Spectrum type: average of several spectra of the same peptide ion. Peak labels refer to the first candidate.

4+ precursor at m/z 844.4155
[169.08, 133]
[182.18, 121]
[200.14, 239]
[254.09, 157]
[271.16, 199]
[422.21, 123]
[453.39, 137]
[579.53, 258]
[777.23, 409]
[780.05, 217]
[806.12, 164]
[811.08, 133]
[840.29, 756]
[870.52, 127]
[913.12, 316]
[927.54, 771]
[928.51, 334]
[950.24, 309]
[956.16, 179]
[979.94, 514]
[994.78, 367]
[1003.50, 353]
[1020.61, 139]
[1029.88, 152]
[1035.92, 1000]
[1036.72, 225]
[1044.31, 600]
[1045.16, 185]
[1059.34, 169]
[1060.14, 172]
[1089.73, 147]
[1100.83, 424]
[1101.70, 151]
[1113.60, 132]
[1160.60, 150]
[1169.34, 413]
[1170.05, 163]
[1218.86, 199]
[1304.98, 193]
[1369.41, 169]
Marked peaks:
927.54 y(7)
1113.60 y(9) +AD
806.12 y(13)^2+
913.12 y(15)^2+ +VD
994.78 y(16)^2+ +Y
1044.31 y(17)^2+ +V
1100.83 y(18)^2+ +I
1169.34 y(19)^2+ +H
780.05 y(19)^3+
1218.86 y(20)^2+ +V
1304.98 y(22)^2+ +TA
870.52 y(22)^3+
1369.41 y(23)^2+ +E
956.16 y(24)^3+ +Q
979.94 y(25)^3+ +A
1003.50 y(26)^3+ +A
1035.92 y(27)^3+ +P
1059.34 y(28)^3+ +A
200.14 b(2) +QA
271.16 b(3) +A
182.18 b(2)-H2O
254.09 b(3)-NH3
422.21 b(5)-NH3
1020.61 b(11)-H2O
840.29 precursor-H2O^4+
928.51 y(7) isotope
Assignment: QAAPAAQETAVHIVYVDRPEDADPEEFHIR
Assignment confidence: very high, 99%
Formula: C148H224N42O49
Monoisotopic mass: 3373.6327 Da
Share of listed intensity explained: 75%
Order taken from the database: Q1-A2, T9-A10, V16-D17, R18-D21, A22-D23, P24-R30

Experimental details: Derived from Zea mays. Ion dissociation was performed by HCD. Fragments were measured at unit resolution, so match them within 0.5 m/z.